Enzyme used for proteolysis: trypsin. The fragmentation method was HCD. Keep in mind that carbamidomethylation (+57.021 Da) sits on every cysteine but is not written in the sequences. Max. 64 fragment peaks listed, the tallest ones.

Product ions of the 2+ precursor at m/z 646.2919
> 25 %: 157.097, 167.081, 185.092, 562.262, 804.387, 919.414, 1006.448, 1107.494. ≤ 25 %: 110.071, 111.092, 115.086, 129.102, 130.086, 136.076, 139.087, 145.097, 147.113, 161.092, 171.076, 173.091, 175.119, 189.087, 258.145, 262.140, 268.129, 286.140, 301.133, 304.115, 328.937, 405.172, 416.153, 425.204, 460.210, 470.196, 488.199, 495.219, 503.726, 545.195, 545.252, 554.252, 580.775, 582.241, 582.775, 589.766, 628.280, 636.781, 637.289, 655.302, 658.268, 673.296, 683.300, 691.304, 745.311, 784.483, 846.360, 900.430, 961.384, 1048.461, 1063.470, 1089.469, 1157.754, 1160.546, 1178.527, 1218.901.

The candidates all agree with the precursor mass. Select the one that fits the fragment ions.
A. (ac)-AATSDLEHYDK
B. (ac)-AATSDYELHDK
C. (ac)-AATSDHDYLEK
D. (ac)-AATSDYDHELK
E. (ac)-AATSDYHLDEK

A fits best. Matched b and y fragment ions: 17 for A, 14 for B, 13 for C, 13 for D and 13 for E.

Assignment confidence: confident, 99%
Ion assignments: Imm-H (110.07), y_1-H2O+ (129.10), y_1-NH3+ (130.09), Imm-Y (136.08), int. AT-CO (145.10), y_1+ (147.11), a_2+ (157.10), int. TS-CO (161.09), b_2-H2O+ (167.08), int. TS-H2O (171.08), int. AT (173.09), b_2+ (185.09), int. TS (189.09), a_3+ (258.15), y_2+ (262.14), b_3-H2O+ (268.13), b_3+ (286.14), int. TSD (304.12), int. HYD (416.15), y_3+ (425.20), y_7++ (460.21), b_5+ (488.20), y_8-NH3++ (495.22), y_8++ (503.73), int. EHYD (545.20), y_9++ (554.25), y_4+ (562.26), y_10++ (589.77), precursor-H2O++ (637.29), y_5-H2O+ (673.30), y_5+ (691.30), y_6+ (804.39), y_7+ (919.41), y_8+ (1006.45), y_9+ (1107.49), y_10+ (1178.53)